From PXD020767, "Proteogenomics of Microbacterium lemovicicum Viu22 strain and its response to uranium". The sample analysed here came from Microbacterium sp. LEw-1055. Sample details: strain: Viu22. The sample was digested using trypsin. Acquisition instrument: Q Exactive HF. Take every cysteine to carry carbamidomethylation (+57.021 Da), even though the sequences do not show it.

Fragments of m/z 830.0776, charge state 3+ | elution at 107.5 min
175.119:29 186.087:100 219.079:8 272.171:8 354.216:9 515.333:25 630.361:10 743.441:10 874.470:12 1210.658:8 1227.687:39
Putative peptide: ANINSMLDSAEDPQKMLDQLVR (prob. 90%)
Modifications: none
Monoisotopic mass: 2487.2098 Da
Share of listed intensity explained: 97%
Cleavages seen: 7 of 21
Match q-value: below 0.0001
Stretches of unproven order: A1-N2, I3-D12, P13-K15, Q19-V21
Peak labels: 186.087 [b2+] | 1227.687 [y10+] | 175.119 [y1+] | 515.333 [y4+] | 874.470 [y7+] | 630.361 [y5+] | 743.441 [y6+] | 354.216 [internal PQK] | 1210.658 [y10-NH3+] | 219.079 [internal SM]